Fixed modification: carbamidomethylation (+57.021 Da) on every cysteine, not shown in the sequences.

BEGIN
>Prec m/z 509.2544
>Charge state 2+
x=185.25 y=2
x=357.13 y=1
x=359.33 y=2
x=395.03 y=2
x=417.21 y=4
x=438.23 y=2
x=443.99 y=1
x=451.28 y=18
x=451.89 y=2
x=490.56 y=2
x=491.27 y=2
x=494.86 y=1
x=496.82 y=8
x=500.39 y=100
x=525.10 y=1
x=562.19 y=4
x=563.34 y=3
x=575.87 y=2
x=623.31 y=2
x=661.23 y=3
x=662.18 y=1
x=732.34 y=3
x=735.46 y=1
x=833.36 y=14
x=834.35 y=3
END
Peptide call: LATAVS(ph)FTK 95%
Mods: phosphorylation on S6; Calculated monoisotopic mass: 1016.4944 Da; Precursor error: -0.1 ppm; Share of listed intensity explained: 75%; Neutral mass: 1016.494 Da
Ion assignments: [(500.39, "precursor-H2O²⁺"), (833.36, "y7"), (562.19, "y4"), (417.21, "y7²⁺"), (834.35, "y7 M+1"), (661.23, "y5"), (732.34, "y6"), (563.34, "y5-H3PO4"), (438.23, "b5-H2O"), (735.46, "y7-H3PO4"), (662.18, "y5 M+1")]

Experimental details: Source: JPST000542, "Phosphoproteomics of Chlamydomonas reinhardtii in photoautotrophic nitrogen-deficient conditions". The study asks which phosphorylation events depend on the kinase TAR1 in Chlamydomonas reinhardtii under photoautotrophic nitrogen-deficient conditions with air containing 5% CO2. Wild type, the tar1-1 mutant and a third line (C1, probably a complemented line) were sampled at 0, 0.5 and 6 h, with four replicates each, for phosphoproteomics. Conditions of this sample: organism: Chlamydomonas reinhardtii; material: cells; medium: photoautotrophic, nitrogen-deficient, air with 5% CO2. Enzyme used for proteolysis: trypsin. The instrument in this experiment was LTQ Orbitrap. Low-resolution MS/MS; allow 0.5 m/z on fragment masses.